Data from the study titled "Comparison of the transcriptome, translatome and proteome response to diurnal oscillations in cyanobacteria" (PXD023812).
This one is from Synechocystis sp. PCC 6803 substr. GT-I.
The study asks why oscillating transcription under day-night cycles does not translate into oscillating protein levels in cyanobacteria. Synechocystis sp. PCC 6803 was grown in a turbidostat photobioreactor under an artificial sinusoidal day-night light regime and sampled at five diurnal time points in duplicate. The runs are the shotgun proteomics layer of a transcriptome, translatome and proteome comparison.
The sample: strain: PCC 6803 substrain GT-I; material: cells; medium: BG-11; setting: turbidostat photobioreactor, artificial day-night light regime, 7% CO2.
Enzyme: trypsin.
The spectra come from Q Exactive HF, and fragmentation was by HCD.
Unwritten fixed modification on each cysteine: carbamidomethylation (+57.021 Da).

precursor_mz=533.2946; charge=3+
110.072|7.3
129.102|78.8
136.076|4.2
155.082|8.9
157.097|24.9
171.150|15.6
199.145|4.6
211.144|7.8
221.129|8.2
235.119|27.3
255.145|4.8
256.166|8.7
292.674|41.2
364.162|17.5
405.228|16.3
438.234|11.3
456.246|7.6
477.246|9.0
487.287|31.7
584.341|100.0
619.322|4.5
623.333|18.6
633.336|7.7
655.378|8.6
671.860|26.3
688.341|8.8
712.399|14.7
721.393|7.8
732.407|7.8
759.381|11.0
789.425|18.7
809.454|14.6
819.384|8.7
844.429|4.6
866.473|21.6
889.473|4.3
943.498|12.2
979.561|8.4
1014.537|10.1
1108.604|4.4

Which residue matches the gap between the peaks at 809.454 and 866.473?
Subtraction gives 57.019, which matches the residue mass of glycine (G) (57.021).

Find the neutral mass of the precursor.
1596.862 Da, which is the difference m/z − 1.00728 multiplied by 3.

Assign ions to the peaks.
487.287 is y5, 584.341 is y6, 292.674 is y6++, 655.378 is y7, 712.399 is y8, 809.454 is y9, 405.228 is y9++, 866.473 is y10, 979.561 is y11, 1108.604 is y12, 623.333 is y13++, 671.860 is y14++, 721.393 is y15++, 157.097 is b2, 256.166 is b3, 619.322 is b6, 732.407 is b7, 789.425 is b8, 943.498 is b10, 1014.537 is b11, 129.102 is a2, 155.082 is internal GP, 171.150 is internal VV-CO, 199.145 is internal VV, 235.119 is internal PH, 364.162 is internal PHE, 438.234 is internal PPTAA, 477.246 is internal PHEI, 110.072 is imm. H

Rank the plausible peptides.
1. GVVPHEIGPGAPPTAAK [very high, 99%]

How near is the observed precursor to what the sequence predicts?
From the calculated m/z, 533.2947, an error of -0.3 ppm follows.